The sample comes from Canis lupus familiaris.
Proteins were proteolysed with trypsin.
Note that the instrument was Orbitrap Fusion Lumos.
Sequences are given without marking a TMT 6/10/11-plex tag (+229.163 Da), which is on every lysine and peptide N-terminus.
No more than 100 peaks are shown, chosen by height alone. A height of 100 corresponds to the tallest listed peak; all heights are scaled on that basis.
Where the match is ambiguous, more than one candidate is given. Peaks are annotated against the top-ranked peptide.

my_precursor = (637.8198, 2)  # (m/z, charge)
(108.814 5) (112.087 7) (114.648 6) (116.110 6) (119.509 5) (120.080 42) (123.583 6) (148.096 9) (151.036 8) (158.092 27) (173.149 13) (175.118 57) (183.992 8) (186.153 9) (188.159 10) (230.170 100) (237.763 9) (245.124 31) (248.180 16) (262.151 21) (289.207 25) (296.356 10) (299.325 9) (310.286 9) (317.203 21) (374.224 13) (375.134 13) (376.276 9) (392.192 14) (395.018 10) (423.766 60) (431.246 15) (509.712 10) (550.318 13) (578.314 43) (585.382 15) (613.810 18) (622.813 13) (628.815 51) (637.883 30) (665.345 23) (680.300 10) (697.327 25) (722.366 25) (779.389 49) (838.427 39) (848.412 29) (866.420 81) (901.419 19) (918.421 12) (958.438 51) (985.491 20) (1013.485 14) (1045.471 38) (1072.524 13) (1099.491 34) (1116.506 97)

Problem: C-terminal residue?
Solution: R (arginine).

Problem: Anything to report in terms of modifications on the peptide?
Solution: The answer is no.

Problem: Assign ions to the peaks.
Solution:
175.12 y1 +R
262.15 y2 +S
697.33 y7
901.42 y9 +GF
958.44 y10 +G
317.20 b1 +S
374.22 b2 +G
431.25 b3 +G
578.31 b4 +F
665.35 b5 +S
722.37 b6 +G
779.39 b7 +G
866.42 b8 +S
1013.49 b9 +F
158.09 y1-NH3
245.12 y2-NH3
392.19 y3-NH3
680.30 y7-NH3
848.41 b8-H2O
289.21 a1
550.32 a4
838.43 a8
985.49 a9
628.82 precursor-H2O++
112.09 imm. R-NH3
120.08 imm. F
230.17 intact tag

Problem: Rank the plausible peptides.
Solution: SGGFSGGSFSR
Confidence in the match: 0.99

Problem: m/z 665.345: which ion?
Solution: Ion: b5. m/z: 665.345. Corresponds to the first 5 residues (SGGFS), charge 1+.